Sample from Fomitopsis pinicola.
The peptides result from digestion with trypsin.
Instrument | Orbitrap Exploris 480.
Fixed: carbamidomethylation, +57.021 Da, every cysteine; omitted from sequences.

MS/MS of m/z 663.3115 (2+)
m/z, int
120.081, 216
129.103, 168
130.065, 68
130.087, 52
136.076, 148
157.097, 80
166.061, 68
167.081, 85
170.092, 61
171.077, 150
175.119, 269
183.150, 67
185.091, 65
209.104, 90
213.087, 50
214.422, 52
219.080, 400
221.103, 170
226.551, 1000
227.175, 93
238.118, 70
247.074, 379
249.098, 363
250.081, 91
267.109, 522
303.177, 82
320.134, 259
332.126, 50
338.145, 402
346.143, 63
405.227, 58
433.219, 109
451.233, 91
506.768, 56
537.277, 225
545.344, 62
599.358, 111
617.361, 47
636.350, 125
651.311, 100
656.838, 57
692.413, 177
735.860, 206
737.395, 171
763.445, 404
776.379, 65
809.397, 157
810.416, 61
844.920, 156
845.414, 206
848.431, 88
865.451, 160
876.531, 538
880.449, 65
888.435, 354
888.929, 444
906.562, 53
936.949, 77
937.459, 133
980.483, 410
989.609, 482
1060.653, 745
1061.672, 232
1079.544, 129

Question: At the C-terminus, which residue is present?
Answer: Arginine, symbol R.

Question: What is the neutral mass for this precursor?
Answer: A neutral mass of 1324.608 Da follows from (m/z − 1.00728) × 2.

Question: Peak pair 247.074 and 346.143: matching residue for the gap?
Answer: The gap comes to 99.069. The residue that fits is valine (V), residue mass 99.068.

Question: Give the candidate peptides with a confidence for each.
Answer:
1) DMVDQTVSAFGR (confidence 99%)

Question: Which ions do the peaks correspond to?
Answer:
ion	m/z
imm(F)	120.081
y(1)	175.119
a(2)	219.080
b(2)	247.074
b(3)	346.143
y(4)-NH3	433.219
y(5)	537.277
y(6)	636.350
y(7)	737.395
y(8)-NH3	848.431
y(8)	865.451
y(9)	980.483
y(10)	1079.544

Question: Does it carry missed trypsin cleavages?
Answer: No missed sites.

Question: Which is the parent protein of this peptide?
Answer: NAD-binding protein (FOMPIDRAFT_1117768, S8FNJ8, Fomitopsis schrenkii), residues 75 to 86.

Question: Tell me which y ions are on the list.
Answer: y1, y5, y6, y7, y8, y9 and y10.